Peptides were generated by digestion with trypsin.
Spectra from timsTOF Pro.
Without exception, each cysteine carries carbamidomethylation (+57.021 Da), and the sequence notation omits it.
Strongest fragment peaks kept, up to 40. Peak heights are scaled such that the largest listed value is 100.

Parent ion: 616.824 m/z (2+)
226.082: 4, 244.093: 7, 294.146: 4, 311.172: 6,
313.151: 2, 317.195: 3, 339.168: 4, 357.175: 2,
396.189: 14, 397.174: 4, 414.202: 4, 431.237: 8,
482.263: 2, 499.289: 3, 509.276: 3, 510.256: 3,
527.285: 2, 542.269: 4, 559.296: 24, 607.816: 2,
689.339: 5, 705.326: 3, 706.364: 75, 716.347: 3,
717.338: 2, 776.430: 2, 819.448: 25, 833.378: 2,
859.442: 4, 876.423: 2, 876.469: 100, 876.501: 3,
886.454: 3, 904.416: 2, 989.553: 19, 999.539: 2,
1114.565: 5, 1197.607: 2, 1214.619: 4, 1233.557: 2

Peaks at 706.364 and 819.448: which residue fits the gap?
Gap: 113.084 | Match: leucine or isoleucine (L/I) | Residue mass: 113.084

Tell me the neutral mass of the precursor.
Evaluating 2 × (m/z − 1.00728) gives 1231.633 Da.

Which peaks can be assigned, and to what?
b(2)-H2O at 226.082 | b(2) at 244.093 | y(3) at 317.195 | b(3)-H2O at 339.168 | b(3) at 357.175 | b(4)-H2O at 396.189 | b(4)-NH3 at 397.174 | b(4) at 414.202 | y(4) at 431.237 | a(5) at 499.289 | b(5)-H2O at 509.276 | b(5)-NH3 at 510.256 | b(5) at 527.285 | y(5)-NH3 at 542.269 | y(5) at 559.296 | prec-H2O++ at 607.816 | y(6)-NH3 at 689.339 | y(6) at 706.364 | y(7) at 819.448 | y(8)-NH3 at 859.442 | y(8) at 876.469 | y(9) at 989.553

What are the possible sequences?
ENIGLFQNAAR
Estimated probability: 0.99
Not ruled out: none found